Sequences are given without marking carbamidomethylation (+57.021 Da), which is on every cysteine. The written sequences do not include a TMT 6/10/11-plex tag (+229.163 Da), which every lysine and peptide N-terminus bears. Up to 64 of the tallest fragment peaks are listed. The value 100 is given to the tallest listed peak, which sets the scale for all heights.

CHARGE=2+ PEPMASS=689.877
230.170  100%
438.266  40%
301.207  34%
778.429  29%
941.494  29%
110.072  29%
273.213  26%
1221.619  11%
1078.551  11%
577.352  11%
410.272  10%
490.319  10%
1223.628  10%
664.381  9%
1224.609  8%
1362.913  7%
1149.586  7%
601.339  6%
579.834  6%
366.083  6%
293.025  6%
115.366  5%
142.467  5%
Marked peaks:
490.319: y2
577.352: y3
664.381: y4
778.429: y5
941.494: y6
1078.551: y7
301.207: b1
438.266: b2
601.339: b3
273.213: a1
410.272: a2
110.072: immonium H
230.170: whole tag
Top hit: AHYNSSNK
Match confidence: near certain
Calculated monoisotopic mass: 1377.7407 Da; Matched intensity: 83%; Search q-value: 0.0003; Measured neutral mass: 1377.739 Da; Residues whose order the peaks leave open: N7-K8

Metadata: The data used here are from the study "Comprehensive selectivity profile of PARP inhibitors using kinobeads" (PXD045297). The sample was sourced from Homo sapiens. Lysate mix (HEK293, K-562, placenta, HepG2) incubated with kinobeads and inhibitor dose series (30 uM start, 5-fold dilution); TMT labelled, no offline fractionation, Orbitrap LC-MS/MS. Sample conditions: material: lysate mix of HEK293, K-562, HepG2 cells and placenta; method: kinobeads pull-down, TMT labelled. Proteolysis was carried out with trypsin.